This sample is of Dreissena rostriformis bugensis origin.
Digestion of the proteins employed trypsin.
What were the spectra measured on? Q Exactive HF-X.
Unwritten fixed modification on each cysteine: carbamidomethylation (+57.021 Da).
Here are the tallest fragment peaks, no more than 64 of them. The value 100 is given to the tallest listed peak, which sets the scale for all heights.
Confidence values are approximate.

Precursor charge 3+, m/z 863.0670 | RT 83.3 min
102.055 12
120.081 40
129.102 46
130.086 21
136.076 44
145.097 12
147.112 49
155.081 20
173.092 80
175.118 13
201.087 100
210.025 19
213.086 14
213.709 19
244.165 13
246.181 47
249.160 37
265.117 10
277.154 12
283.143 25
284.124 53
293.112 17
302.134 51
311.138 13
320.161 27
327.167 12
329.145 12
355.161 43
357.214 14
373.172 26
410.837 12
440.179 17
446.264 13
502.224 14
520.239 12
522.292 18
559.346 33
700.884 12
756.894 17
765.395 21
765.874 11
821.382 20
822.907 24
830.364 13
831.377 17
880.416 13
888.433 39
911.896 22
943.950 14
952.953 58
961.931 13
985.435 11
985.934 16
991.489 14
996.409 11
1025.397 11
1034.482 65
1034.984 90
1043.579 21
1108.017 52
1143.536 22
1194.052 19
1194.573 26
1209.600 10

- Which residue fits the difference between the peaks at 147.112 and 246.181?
  For a gap of 99.069, the match is valine (V), with residue mass 99.068.

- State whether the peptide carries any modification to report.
  No, there is none to report.

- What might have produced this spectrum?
  AETAFYEMDENKDNRVDLAEVK
Posterior probability: 0.99

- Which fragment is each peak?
  147.11: y1, 246.18: y2, 446.26: y4, 559.35: y5, 1043.58: y9, 522.29: y9 2+, 700.88: y12 2+, 765.40: y13 2+, 822.91: y14 2+, 888.43: y15 2+, 952.95: y16 2+, 1034.48: y17 2+, 1108.02: y18 2+, 1143.54: y19 2+, 1194.05: y20 2+, 201.09: b2, 302.13: b3, 373.17: b4, 520.24: b5, 129.10: y1-H2O, 130.09: y1-NH3, 357.21: y3-H2O, 756.89: y13-NH3 2+, 943.95: y16-H2O 2+, 284.12: b3-H2O, 355.16: b4-H2O, 502.22: b5-H2O, 173.09: a2, 265.12: internal-YE-CO, 283.14: internal-FY-CO, 293.11: internal-YE, 311.14: internal-FY, 320.16: internal-TAF, 440.18: internal-FYE, 102.06: E immonium, 120.08: F immonium, 136.08: Y immonium, 1034.98: y17 2+ iso1

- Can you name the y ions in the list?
  y1, y2, y4, y5, y9, y12, y13, y14, y15, y16, y17, y18, y19 and y20.

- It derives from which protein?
  Glucosidase 2 subunit beta (DPMN_056755, A0A9D4CV50, Dreissena polymorpha), residues 187 to 208.